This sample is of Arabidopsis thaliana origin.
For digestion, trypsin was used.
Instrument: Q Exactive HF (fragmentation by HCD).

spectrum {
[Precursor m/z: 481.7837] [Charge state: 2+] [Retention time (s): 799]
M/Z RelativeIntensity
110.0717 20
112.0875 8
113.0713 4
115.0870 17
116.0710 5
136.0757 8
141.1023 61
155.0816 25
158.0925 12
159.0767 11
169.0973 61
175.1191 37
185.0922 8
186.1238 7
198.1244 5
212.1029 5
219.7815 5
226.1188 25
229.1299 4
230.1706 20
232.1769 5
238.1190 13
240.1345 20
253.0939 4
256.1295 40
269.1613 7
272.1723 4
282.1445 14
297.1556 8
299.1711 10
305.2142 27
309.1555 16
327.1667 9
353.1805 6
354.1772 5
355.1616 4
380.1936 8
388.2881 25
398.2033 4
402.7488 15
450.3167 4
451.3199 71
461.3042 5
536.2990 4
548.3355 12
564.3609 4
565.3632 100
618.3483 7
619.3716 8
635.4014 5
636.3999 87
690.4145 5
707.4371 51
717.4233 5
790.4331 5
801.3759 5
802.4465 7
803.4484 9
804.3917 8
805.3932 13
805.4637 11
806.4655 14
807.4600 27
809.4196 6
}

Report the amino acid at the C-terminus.
Lysine (K).

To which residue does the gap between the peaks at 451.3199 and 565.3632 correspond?
The interval measures 114.0433 and matches asparagine (N), residue mass 114.0429.

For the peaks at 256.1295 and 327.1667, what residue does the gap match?
The two peaks differ by 71.0372; this matches alanine (A), residue mass 71.0371.

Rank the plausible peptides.
1. TGPAANK(+304.21) (prob. 0.95)

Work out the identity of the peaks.
451.32  y(1)
565.36  y(2)
636.40  y(3)
707.44  y(4)
402.75  y(5)++
159.08  b(2)
256.13  b(3)
327.17  b(4)
398.20  b(5)
548.34  y(2)-NH3
619.37  y(3)-NH3
690.41  y(4)-NH3
238.12  b(3)-H2O
309.16  b(4)-H2O
380.19  b(5)-H2O
299.17  a(4)
141.10  internal-PA-CO
155.08  internal-GP
169.10  internal-PA
226.12  internal-GPA
240.13  internal-PAA
297.16  internal-GPAA
354.18  internal-PAAN
305.21  tag ion

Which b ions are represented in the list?
b2, b3, b4 and b5.